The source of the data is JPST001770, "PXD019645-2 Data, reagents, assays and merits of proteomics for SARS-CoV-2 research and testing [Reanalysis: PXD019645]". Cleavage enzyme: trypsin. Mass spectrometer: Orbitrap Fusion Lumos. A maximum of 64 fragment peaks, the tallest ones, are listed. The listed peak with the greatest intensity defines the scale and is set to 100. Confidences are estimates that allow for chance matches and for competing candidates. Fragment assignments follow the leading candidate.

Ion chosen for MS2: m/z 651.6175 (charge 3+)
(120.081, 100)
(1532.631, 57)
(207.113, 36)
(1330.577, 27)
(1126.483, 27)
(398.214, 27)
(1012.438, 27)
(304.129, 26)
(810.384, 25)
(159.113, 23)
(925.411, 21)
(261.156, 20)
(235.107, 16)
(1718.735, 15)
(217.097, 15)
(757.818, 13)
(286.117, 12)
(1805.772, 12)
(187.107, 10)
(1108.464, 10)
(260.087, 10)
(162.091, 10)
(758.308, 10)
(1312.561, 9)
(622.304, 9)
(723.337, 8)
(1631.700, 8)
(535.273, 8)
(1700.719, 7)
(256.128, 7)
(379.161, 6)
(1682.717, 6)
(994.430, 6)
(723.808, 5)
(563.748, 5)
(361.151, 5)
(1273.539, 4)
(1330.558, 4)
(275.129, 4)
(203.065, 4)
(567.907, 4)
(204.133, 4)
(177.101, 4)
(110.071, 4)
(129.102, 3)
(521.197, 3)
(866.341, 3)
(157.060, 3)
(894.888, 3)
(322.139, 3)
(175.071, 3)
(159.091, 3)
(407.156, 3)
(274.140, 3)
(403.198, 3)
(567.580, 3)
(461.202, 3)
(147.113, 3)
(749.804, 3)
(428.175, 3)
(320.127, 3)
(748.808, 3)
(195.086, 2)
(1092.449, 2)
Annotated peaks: y1+ 147.113, y2+ 204.133, y3+ 261.156, y4+ 398.214, y5+ 535.273, y6+ 622.304, y8+ 810.384, y9+ 925.411, y10+ 1012.438, y11+ 1126.483, y11++ 563.748, y13+ 1330.577, y15+ 1532.631, y16+ 1631.700, y17+ 1718.735, y18+ 1805.772, b2+ 235.107, b3+ 322.139, y1-H2O+ 129.102, y2-NH3+ 187.107, y10-H2O+ 994.430, y11-H2O+ 1108.464, y13-H2O+ 1312.561, y15-H2O++ 757.818, y15-NH3++ 758.308, y17-H2O+ 1700.719, b2-H2O+ 217.097, b3-H2O+ 304.129, b4-H2O+ 403.198, a2+ 207.113, internal SS-H2O 157.060, internal SS 175.071, internal HG 195.086, internal SD 203.065, internal SSV-H2O 256.128, internal SDG 260.087, internal SSV 274.140, internal SDGF 407.156, immonium H 110.071, immonium F 120.081
Sequences that fit:
* FSSVSDGFNSDSTSHHGGK, 0.99
PTMs: none; Elemental formula: C81H117N25O32; Calculated mass: 1951.8296 Da; Bonds covered: 15 of 18; Order taken from the database: S5-D6, G7-F8, S12-T13